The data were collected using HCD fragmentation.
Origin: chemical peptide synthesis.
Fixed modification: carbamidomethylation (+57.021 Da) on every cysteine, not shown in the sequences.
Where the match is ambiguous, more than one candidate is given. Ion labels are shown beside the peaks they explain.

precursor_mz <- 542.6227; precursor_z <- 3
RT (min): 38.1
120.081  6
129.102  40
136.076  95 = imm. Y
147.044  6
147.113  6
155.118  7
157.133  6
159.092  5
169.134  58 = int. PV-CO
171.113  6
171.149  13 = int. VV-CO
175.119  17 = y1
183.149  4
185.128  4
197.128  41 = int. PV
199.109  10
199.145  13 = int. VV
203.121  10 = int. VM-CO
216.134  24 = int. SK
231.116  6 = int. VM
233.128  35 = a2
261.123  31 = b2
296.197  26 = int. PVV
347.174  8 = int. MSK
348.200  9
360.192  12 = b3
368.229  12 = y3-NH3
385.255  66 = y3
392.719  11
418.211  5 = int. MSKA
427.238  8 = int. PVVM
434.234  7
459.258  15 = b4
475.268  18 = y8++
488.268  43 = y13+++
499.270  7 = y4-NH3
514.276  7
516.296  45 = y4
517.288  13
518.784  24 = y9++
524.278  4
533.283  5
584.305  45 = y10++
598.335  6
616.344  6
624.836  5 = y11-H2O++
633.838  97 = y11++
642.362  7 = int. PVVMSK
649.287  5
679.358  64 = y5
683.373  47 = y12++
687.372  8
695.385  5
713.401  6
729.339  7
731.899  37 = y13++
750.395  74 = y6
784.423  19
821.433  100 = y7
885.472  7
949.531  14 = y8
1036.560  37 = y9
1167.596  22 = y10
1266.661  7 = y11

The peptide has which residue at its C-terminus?
Arginine, symbol R.

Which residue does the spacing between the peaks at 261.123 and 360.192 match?
Taking the difference yields 99.069, in agreement with valine (V), residue mass 99.068.

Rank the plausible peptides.
YPVVMSKAAYMPIR (0.99)